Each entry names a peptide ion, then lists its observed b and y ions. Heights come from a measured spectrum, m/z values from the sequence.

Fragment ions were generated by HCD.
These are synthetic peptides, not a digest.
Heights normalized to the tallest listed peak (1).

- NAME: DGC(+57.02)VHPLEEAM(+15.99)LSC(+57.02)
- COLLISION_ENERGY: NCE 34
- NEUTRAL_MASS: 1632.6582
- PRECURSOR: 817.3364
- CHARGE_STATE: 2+
> m/z = 179.048; RelativeIntensity = 1.000; ann = y1
> m/z = 266.081; RelativeIntensity = 0.880; ann = y2
> m/z = 333.086; RelativeIntensity = 0.110; ann = b3
> m/z = 379.165; RelativeIntensity = 0.100; ann = y3
> m/z = 432.155; RelativeIntensity = 0.030; ann = b4
> m/z = 454.700; RelativeIntensity = 0.020; ann = b8++
> m/z = 519.221; RelativeIntensity = 0.110; ann = b9++
> m/z = 526.200; RelativeIntensity = 0.010; ann = y4
> m/z = 554.740; RelativeIntensity = 0.160; ann = b10++
> m/z = 569.214; RelativeIntensity = 0.390; ann = b5
> m/z = 628.258; RelativeIntensity = 0.060; ann = b11++
> m/z = 666.266; RelativeIntensity = 0.040; ann = b6
> m/z = 779.350; RelativeIntensity = 0.100; ann = b7
> m/z = 908.393; RelativeIntensity = 0.130; ann = b8
> m/z = 1037.436; RelativeIntensity = 0.170; ann = b9
> m/z = 1108.473; RelativeIntensity = 0.280; ann = b10
> m/z = 1255.508; RelativeIntensity = 0.170; ann = b11
> m/z = 1368.592; RelativeIntensity = 0.020; ann = b12

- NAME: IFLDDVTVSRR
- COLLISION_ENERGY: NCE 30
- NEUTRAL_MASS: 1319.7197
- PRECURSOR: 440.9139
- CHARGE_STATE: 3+
> m/z = 175.119; RelativeIntensity = 0.060; ann = y1
> m/z = 261.160; RelativeIntensity = 0.100; ann = b2
> m/z = 309.688; RelativeIntensity = 0.010; ann = y5++
> m/z = 359.222; RelativeIntensity = 0.270; ann = y6++
> m/z = 416.735; RelativeIntensity = 0.280; ann = y7++
> m/z = 418.252; RelativeIntensity = 0.020; ann = y3
> m/z = 474.249; RelativeIntensity = 0.210; ann = y8++
> m/z = 517.320; RelativeIntensity = 0.010; ann = y4
> m/z = 530.791; RelativeIntensity = 1.000; ann = y9++
> m/z = 604.325; RelativeIntensity = 0.840; ann = y10++
> m/z = 618.368; RelativeIntensity = 0.030; ann = y5

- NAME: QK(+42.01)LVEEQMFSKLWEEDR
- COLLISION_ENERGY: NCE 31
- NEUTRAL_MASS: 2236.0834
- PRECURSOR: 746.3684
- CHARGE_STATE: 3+
> m/z = 175.119; RelativeIntensity = 0.350; ann = y1
> m/z = 290.146; RelativeIntensity = 0.190; ann = y2
> m/z = 299.171; RelativeIntensity = 0.350; ann = b2
> m/z = 385.208; RelativeIntensity = 0.060; ann = b6++
> m/z = 412.255; RelativeIntensity = 0.060; ann = b3
> m/z = 419.188; RelativeIntensity = 0.160; ann = y3
> m/z = 488.248; RelativeIntensity = 0.120; ann = y7++
> m/z = 511.324; RelativeIntensity = 0.050; ann = b4
> m/z = 531.764; RelativeIntensity = 0.130; ann = y8++
> m/z = 548.231; RelativeIntensity = 0.320; ann = y4
> m/z = 605.299; RelativeIntensity = 0.140; ann = y9++
> m/z = 670.819; RelativeIntensity = 0.170; ann = y10++
> m/z = 734.310; RelativeIntensity = 0.880; ann = y5
> m/z = 734.848; RelativeIntensity = 0.190; ann = y11++
> m/z = 799.369; RelativeIntensity = 0.390; ann = y12++
> m/z = 847.394; RelativeIntensity = 0.920; ann = y6
> m/z = 863.891; RelativeIntensity = 1.000; ann = y13++
> m/z = 897.468; RelativeIntensity = 0.060; ann = b7
> m/z = 913.425; RelativeIntensity = 0.920; ann = y14++
> m/z = 969.967; RelativeIntensity = 0.970; ann = y15++
> m/z = 975.489; RelativeIntensity = 0.310; ann = y7
> m/z = 1062.521; RelativeIntensity = 0.660; ann = y8
> m/z = 1209.590; RelativeIntensity = 0.620; ann = y9
> m/z = 1340.630; RelativeIntensity = 0.300; ann = y10
> m/z = 1468.689; RelativeIntensity = 0.070; ann = y11
> m/z = 1597.732; RelativeIntensity = 0.050; ann = y12